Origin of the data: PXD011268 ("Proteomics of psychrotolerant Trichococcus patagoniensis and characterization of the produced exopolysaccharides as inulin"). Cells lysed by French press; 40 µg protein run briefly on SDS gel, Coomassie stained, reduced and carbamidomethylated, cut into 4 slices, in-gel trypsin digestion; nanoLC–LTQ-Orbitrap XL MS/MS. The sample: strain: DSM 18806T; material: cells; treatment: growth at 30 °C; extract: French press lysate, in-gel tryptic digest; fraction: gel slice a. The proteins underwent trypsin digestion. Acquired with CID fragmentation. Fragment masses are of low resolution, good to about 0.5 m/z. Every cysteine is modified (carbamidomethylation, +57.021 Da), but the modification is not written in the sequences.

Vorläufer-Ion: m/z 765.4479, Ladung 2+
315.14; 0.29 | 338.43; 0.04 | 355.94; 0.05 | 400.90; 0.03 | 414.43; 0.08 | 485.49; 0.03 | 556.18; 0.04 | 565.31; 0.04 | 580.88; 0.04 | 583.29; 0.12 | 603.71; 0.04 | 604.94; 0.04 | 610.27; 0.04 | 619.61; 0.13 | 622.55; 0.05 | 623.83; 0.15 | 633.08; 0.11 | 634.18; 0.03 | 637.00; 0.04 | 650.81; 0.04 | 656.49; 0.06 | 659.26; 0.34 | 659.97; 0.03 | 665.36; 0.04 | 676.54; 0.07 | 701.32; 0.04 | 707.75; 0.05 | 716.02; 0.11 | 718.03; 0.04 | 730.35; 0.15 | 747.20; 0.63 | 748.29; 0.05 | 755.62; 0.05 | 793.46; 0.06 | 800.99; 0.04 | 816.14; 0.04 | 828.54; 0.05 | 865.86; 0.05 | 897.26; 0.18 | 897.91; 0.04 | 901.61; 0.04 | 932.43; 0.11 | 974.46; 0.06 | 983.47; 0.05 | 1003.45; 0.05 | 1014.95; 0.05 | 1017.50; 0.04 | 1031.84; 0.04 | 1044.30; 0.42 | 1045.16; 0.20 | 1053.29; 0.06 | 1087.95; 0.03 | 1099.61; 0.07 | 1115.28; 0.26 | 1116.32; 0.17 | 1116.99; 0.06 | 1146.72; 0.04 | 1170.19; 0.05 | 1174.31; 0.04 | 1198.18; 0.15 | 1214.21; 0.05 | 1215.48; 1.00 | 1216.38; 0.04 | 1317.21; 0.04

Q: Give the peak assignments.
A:
* 315.14 = y_3
* 556.18 = y_6
* 897.26 = y_9
* 1044.30 = y_10
* 1115.28 = y_11
* 623.83 = y_12++
* 659.26 = y_13++
* 716.02 = y_14++
* 633.08 = b_6
* 974.46 = b_9
* 1215.48 = b_12
* 634.18 = b_6 M+1
* 1045.16 = y_10 M+1
* 1216.38 = b_12 M+1

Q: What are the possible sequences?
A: VLAMAFKNVAAVPAK
Confidence in the match: very high, 99%
Next best: none close

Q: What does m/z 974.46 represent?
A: For m/z 974.46, the assignment is b_9: the first 9 residues (VLAMAFKNV), charge 1+.

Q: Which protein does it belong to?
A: P-type Ca(2+) transporter (C8U37_10563, A0A2T5IMW7), residues 486 to 500.

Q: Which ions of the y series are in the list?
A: y3, y6, y9, y10, y11, y12, y13 and y14.

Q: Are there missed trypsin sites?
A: 1, on the C-terminal side of K7.